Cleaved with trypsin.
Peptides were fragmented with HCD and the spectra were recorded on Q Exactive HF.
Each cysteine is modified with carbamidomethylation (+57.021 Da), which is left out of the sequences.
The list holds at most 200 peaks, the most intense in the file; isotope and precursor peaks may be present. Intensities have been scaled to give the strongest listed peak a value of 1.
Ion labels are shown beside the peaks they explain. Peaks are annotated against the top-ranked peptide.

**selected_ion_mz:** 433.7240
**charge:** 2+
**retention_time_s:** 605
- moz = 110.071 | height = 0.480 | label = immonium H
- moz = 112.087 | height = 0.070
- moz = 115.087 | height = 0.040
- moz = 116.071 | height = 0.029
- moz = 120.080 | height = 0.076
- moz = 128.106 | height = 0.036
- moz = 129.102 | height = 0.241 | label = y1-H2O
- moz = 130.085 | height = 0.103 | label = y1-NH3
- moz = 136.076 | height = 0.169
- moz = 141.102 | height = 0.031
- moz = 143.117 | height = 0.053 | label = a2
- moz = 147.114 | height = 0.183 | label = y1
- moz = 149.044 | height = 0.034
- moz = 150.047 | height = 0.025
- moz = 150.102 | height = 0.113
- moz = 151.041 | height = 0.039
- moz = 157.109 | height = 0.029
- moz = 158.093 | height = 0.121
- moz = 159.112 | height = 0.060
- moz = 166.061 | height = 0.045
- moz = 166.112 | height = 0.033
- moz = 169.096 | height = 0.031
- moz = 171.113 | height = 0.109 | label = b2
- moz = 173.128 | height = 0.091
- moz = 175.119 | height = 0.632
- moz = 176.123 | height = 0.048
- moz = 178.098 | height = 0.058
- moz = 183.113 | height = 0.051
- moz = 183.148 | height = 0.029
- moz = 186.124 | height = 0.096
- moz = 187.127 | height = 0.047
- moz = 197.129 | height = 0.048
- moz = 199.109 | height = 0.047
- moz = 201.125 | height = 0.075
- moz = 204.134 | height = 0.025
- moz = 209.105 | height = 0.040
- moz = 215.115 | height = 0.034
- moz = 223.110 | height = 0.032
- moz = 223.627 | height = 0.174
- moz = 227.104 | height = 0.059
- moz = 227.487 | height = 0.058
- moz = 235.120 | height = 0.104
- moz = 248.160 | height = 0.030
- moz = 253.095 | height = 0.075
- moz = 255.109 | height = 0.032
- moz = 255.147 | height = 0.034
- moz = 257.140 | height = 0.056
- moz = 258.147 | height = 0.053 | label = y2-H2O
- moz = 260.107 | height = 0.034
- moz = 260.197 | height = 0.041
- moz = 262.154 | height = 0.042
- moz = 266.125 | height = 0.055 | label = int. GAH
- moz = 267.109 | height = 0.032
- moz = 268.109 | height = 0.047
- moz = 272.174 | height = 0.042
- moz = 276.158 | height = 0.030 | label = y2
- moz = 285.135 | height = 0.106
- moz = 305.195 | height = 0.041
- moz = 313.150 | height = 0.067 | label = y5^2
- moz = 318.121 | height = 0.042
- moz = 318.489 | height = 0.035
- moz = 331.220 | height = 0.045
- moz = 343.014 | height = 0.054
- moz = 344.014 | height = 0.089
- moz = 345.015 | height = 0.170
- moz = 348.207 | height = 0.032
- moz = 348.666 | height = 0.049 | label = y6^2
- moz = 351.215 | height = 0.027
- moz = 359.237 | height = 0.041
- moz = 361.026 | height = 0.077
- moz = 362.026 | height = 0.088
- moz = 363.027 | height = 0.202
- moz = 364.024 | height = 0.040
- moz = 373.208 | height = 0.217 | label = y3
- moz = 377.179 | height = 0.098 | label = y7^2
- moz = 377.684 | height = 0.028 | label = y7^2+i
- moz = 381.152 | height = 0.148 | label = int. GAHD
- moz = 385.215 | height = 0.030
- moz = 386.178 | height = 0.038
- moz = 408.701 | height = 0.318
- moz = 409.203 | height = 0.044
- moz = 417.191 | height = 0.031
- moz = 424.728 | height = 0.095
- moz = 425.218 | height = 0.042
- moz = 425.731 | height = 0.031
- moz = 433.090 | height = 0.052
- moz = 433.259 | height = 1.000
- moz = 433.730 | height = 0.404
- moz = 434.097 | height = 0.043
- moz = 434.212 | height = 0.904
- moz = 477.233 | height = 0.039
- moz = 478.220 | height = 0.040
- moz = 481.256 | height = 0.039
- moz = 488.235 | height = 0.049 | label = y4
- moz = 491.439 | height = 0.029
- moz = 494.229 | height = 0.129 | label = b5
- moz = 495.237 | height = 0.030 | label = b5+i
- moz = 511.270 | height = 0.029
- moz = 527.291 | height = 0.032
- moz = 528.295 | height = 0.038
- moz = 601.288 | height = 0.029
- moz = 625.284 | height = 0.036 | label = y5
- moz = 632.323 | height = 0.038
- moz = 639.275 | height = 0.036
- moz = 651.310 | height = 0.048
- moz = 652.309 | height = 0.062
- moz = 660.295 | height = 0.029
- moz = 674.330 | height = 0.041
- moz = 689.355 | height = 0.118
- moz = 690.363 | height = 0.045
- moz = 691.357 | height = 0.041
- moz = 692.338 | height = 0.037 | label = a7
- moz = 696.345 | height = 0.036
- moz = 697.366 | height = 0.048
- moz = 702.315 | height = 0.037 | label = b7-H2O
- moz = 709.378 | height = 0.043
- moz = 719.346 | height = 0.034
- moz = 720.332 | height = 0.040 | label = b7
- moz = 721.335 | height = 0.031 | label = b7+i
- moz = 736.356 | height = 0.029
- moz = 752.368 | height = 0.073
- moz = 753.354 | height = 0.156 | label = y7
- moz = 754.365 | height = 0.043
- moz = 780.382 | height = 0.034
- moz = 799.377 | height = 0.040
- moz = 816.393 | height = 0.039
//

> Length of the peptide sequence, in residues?
Its length is 8 residues.

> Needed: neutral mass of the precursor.
Mass (neutral) 865.433 Da, computed as (m/z − 1.00728) × 2.

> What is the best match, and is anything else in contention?
LGAHDPEK (0.99)

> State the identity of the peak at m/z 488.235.
The ion at m/z 488.235 is y4, corresponding to the last 4 residues (DPEK), charge 1+.